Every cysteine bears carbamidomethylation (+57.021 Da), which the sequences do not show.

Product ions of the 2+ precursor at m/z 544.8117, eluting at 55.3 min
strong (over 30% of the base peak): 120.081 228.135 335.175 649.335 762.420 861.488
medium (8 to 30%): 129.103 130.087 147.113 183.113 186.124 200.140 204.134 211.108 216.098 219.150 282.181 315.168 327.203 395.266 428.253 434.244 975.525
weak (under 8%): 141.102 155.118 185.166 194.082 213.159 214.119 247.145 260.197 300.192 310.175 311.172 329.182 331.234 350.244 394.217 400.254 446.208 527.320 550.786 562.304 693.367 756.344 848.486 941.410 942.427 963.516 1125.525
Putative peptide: LNVLSQVMGK (99%)
Modifications: none
Elemental formula: C47H85N13O14S
Cleavages seen: 9 of 9
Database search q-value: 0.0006
Source protein: 2-oxoglutarate dehydrogenase E1 component (sucA, Q57AX5)
Location: 308-317
Measured neutral mass: 1087.609 Da
Residues whose order the peaks leave open: none
Explained peaks: {"147.11": "y1", "204.13": "y2", "335.18": "y3", "434.24": "y4", "562.30": "y5", "649.34": "y6", "762.42": "y7", "861.49": "y8", "975.53": "y9", "228.14": "b2", "327.20": "b3", "527.32": "b5", "129.10": "y1-H2O", "130.09": "y1-NH3", "186.12": "y2-H2O", "211.11": "b2-NH3", "310.18": "b3-NH3", "200.14": "a2", "185.17": "internal VL-CO", "213.16": "internal VL", "214.12": "internal NV", "216.10": "internal SQ", "282.18": "internal VLS-H2O", "300.19": "internal VLS", "311.17": "internal LSQ-H2O", "315.17": "internal SQV", "329.18": "internal LSQ", "428.25": "internal VLSQ", "446.21": "internal SQVM"}

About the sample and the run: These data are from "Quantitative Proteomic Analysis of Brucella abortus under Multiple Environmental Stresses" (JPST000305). Sampled organism(s): Brucella abortus. Recorded for this sample: strain: 104-M; material: cells. Peptides were generated by digestion with trypsin. The experiment used Q Exactive as its mass spectrometer.